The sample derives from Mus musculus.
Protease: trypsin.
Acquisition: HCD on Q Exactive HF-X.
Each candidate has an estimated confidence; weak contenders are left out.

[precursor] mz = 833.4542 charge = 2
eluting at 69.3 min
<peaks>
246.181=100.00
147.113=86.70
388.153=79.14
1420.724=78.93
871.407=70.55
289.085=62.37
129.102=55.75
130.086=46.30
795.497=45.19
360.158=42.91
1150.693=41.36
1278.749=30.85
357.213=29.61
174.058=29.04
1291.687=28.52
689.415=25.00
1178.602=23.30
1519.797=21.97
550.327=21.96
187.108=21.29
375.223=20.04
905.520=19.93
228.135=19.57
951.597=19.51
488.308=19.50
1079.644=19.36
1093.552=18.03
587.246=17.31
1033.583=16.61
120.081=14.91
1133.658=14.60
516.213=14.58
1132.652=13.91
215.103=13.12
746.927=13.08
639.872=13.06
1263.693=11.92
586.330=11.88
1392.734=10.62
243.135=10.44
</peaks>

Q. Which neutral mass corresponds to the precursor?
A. That works out to 1664.894 Da: (m/z − 1.00728) × 2.

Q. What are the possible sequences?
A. [+42.0106]-MDVQAQRPPLLEVK
Confidence in the match: near certain
Competing matches: none close

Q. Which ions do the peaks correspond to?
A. 129.102: y1-H2O; 130.086: y1-NH3; 147.113: y1; 174.058: b1; 187.108: int(DV-CO); 215.103: int(DV); 228.135: int(VQ); 243.135: int(LE); 246.181: y2; 289.085: b2; 357.213: y3-H2O; 360.158: a3; 375.223: y3; 388.153: b3; 488.308: y4; 516.213: b4; 550.327: int(PPLLE); 587.246: b5; 689.415: y12^2; 746.927: y13^2; 795.497: y7; 871.407: b7; 951.597: y8; 1133.658: y10-NH3; 1150.693: y10; 1178.602: b10; 1263.693: a11; 1278.749: y11; 1291.687: b11; 1392.734: a12; 1420.724: b12; 1519.797: b13